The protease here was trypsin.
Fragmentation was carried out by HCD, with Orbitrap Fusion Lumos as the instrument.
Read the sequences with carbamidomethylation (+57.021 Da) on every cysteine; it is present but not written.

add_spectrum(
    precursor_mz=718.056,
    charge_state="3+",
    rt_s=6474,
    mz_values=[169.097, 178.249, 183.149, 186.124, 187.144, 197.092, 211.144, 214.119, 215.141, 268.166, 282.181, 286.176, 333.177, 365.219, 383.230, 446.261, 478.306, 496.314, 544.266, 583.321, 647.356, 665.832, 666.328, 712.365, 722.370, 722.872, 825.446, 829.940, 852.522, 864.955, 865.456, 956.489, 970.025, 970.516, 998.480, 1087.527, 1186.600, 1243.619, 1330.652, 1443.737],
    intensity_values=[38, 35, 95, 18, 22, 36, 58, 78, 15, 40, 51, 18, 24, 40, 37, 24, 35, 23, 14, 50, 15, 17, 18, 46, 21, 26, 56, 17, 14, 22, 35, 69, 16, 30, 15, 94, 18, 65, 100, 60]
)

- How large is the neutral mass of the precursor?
  2151.146 Da, which is the difference m/z − 1.00728 multiplied by 3.

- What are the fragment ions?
  internal-PL-28 at 183.15, a2 at 186.12, internal-TI-28 at 187.14, b2-17 at 197.09, internal-PL at 211.14, b2 at 214.12, internal-TI at 215.14, internal-LAT-18 at 268.17, internal-PLA at 282.18, internal-LAT at 286.18, y3 at 333.18, internal-PLAT at 383.23, y4 at 446.26, internal-PLATI at 496.31, y9^2 at 544.27, y5 at 583.32, y12^2 at 665.83, y12^2 13C at 666.33, y6 at 712.37, y13^2 at 722.37, y13^2 13C at 722.87, y7 at 825.45, y16^2 at 864.96, y16^2 13C at 865.46, y8 at 956.49, y18^2 at 970.03, y9 at 1087.53, y10 at 1186.60, y11 at 1243.62, y12 at 1330.65, y13 at 1443.74

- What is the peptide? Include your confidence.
  VNPLATILSGVMMLEHLGEK
P(correct): 0.99